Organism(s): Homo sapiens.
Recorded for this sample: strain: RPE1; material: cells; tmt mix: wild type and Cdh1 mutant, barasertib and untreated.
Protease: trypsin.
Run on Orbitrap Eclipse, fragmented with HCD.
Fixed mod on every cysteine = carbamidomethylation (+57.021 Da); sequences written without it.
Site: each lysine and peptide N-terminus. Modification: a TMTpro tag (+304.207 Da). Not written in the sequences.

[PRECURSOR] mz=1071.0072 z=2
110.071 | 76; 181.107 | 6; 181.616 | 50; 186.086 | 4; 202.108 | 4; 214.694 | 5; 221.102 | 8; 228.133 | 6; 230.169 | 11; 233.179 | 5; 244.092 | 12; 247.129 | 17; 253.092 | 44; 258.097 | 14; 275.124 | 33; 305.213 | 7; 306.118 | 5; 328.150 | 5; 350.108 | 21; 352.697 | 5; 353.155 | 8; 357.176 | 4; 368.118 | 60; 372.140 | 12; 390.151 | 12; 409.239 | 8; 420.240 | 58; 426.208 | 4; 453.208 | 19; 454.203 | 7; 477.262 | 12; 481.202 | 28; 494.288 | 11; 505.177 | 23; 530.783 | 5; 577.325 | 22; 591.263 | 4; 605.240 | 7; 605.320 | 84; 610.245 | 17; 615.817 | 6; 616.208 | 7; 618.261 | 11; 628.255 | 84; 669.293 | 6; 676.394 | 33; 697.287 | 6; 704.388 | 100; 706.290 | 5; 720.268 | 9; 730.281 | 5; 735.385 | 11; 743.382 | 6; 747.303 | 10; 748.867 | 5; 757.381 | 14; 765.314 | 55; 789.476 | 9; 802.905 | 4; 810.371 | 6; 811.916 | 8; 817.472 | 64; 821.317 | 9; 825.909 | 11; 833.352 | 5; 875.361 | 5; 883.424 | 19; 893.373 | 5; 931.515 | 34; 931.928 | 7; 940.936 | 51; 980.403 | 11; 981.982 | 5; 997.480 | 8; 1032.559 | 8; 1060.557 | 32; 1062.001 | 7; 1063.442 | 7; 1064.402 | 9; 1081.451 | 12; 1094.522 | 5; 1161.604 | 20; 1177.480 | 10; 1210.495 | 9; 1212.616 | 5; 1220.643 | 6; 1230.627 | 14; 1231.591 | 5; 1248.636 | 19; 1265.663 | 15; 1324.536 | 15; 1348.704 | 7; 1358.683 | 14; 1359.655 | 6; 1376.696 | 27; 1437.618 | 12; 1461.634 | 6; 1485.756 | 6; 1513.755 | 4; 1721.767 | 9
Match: DGQVINETSQHHDDLE (prob. 99%)
Elemental formula: C82[13C]7H138N24[15N]2O35
Monoisotopic mass: 2139.9993 Da
Intensity explained: 77%
Bond coverage: 15 of 15
Neutral mass: 2140.000 Da
Assigned peaks: 628.255 y5 | 765.314 y6 | 893.373 y7 | 980.403 y8 | 1081.451 y9 | 1210.495 y10 | 1324.536 y11 | 1437.618 y12 | 1721.767 y15 | 420.240 b1 | 477.262 b2 | 605.320 b3 | 704.388 b4 | 817.472 b5 | 931.515 b6 | 1060.557 b7 | 1161.604 b8 | 1248.636 b9 | 1376.696 b10 | 1513.755 b11 | 757.381 b11^2 | 825.909 b12^2 | 883.424 b13^2 | 940.936 b14^2 | 997.480 b15^2 | 610.245 y5-H2O | 747.303 y6-H2O | 875.361 y7-H2O | 1063.442 y9-H2O | 1230.627 b9-H2O | 1358.683 b10-H2O | 748.867 b11-NH3^2 | 931.928 b14-H2O^2 | 577.325 a3 | 676.394 a4 | 789.476 a5 | 1032.559 a7 | 1220.643 a9 | 1348.704 a10 | 1485.756 a11 | 1062.001 prec-H2O^2 | 186.086 GQ internal | 228.133 QV internal | 244.092 NE internal | 247.129 HH-CO internal | 253.092 HD internal | 275.124 HH internal | 353.155 SQH internal | 357.176 INE internal | 368.118 HDD internal | 390.151 HHD internal | 454.203 TSQH internal | 481.202 HDDL internal | 505.177 HHDD internal | 110.071 immonium H | 305.213 cleaved tag